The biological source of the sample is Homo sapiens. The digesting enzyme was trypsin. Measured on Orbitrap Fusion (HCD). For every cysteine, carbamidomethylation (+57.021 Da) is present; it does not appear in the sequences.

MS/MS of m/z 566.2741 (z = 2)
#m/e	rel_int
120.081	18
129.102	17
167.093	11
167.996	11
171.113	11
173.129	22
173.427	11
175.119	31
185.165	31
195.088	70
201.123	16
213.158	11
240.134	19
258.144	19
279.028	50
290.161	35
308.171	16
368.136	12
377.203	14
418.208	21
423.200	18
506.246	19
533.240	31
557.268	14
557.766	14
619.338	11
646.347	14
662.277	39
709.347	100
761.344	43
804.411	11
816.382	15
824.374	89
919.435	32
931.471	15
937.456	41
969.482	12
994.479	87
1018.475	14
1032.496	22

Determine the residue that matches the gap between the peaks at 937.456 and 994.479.
The gap amounts to 57.023; the matching residue is glycine (G) at residue mass 57.021.

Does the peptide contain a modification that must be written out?
Reportable modification: yes; deamidation on N4.

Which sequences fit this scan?
HGIN[Deamidated]CFINR
Confidence: 98%
Other candidates: nothing close

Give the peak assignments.
- 120.08: F immonium
- 167.09: a2
- 171.11: GI internal
- 175.12: y1
- 195.09: b2
- 290.16: b3-H2O
- 308.17: b3
- 423.20: b4
- 557.27: precursor-H2O^2+
- 557.77: precursor-H2O^2+ 13C
- 709.35: y5
- 824.37: y6
- 937.46: y7
- 994.48: y8